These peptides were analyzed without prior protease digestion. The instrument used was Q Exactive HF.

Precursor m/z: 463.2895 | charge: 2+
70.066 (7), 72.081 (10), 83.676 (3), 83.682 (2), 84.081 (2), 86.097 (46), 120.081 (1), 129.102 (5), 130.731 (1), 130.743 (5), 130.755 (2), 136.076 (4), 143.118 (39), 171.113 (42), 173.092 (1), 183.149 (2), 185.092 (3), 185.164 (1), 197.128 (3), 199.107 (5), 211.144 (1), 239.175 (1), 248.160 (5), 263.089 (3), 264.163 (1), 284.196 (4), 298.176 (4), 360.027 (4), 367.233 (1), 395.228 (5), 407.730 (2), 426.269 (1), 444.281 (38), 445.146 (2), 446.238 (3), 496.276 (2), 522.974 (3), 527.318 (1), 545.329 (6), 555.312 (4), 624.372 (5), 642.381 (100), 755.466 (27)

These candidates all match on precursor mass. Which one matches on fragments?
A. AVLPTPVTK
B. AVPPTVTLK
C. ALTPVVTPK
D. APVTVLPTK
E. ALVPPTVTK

The peptide is AVLPTPVTK (A). How many b and y ions match? 7 for A, 2 for B, 1 for C, 1 for D and 4 for E.

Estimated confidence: 99%
Annotated peaks:
70.066 immonium P
72.081 immonium V
84.081 immonium K-NH3
86.097 immonium L/I
129.102 y1-H2O
143.118 a2
171.113 b2
183.149 internal LP-CO
197.128 internal PV
199.107 internal PT
211.144 internal LP
248.160 y2
264.163 y5-H2O++
284.196 b3
298.176 internal TPV
395.228 internal PTPV
426.269 y4-H2O
444.281 y4
496.276 internal PTPVT
527.318 y5-H2O
545.329 y5
624.372 y6-H2O
642.381 y6
755.466 y7